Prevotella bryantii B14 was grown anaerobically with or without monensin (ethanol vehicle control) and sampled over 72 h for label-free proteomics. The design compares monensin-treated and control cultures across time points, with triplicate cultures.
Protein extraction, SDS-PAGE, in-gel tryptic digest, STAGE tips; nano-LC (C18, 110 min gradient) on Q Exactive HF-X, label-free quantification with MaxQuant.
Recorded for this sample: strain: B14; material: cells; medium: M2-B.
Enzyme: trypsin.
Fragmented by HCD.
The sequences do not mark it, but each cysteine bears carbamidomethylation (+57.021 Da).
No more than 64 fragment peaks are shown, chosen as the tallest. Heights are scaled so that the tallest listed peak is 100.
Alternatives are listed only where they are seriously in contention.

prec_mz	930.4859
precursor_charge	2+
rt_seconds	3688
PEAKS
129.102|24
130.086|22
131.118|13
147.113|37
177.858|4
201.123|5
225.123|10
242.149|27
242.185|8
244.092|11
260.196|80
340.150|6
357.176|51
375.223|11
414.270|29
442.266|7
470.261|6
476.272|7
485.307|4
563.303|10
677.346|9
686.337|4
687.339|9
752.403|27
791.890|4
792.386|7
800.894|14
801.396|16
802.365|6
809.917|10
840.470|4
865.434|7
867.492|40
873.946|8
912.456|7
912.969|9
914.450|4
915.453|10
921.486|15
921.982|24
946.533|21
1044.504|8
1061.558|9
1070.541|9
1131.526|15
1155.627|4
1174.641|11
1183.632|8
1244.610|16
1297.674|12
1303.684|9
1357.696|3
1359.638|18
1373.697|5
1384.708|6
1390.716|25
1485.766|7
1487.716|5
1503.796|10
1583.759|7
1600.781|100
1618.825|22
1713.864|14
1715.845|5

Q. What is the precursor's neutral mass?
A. First m/z − 1.00728, then × 2: 1858.957 Da.

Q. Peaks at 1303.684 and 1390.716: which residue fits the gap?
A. The peaks are 87.032 apart, matching serine (S) with residue mass 87.032.

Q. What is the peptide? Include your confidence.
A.
1. LQDLSELDRLNSTDIK (confidence 0.99)

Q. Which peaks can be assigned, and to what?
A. 147.11 [y1], 260.20 [y2], 375.22 [y3], 476.27 [y4], 563.30 [y5], 677.35 [y6], 946.53 [y8], 1061.56 [y9], 1174.64 [y10], 1303.68 [y11], 1390.72 [y12], 1503.80 [y13], 752.40 [y13²⁺], 1618.83 [y14], 809.92 [y14²⁺], 873.95 [y15²⁺], 242.15 [b2], 357.18 [b3], 470.26 [b4], 686.34 [b6], 914.45 [b8], 1070.54 [b9], 1183.63 [b10], 1297.67 [b11], 1384.71 [b12], 1485.77 [b13], 1600.78 [b14], 800.89 [b14²⁺], 1713.86 [b15], 129.10 [y1-H2O], 130.09 [y1-NH3], 242.19 [y2-H2O], 1373.70 [y12-NH3], 801.40 [y14-NH3²⁺], 865.43 [y15-NH3²⁺], 225.12 [b2-NH3], 340.15 [b3-NH3], 1583.76 [b14-NH3], 791.89 [b14-H2O²⁺], 792.39 [b14-NH3²⁺], 442.27 [a4], 921.49 [parent-H2O²⁺], 921.98 [parent-NH3²⁺], 201.12 [int LS], 244.09 [int QD]

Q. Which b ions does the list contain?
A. b2, b3, b4, b6, b8, b9, b10, b11, b12, b13, b14 and b15.